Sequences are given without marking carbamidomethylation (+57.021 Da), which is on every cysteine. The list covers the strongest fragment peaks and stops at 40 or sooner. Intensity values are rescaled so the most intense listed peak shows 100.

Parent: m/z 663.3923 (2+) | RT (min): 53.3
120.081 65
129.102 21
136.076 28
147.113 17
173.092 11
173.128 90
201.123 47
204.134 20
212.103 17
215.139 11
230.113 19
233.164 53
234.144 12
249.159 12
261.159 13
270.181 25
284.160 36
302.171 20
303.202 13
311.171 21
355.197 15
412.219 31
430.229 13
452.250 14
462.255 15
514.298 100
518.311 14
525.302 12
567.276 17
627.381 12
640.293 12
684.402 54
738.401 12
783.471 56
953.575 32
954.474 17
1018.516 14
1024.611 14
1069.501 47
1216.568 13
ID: SLTAGIVGLPNVGK, 99%
Theoretical neutral mass: 1324.7715 Da
Error: -1.1 ppm
Share of listed intensity explained: 66%
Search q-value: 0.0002
Neutral mass: 1324.770 Da
Labelled peaks:
y1	147.11
y2	204.13
y3	303.20
y5	514.30
y6	627.38
y7	684.40
y8	783.47
y10	953.58
y11	1024.61
b2	201.12
b3	302.17
b5	430.23
y1-H2O	129.10
b3-H2O	284.16
b4-H2O	355.20
b5-H2O	412.22
b6-H2O	525.30
a2	173.13
int(TA)	173.09
int(PN)	212.10
int(LT)	215.14
int(TAG)	230.11
int(GIV)	270.18
int(PNV)	311.17

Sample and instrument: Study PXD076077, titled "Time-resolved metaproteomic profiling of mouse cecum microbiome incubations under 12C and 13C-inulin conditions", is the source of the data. Enzyme: trypsin. Note that the data were acquired on Orbitrap Fusion with HCD fragmentation.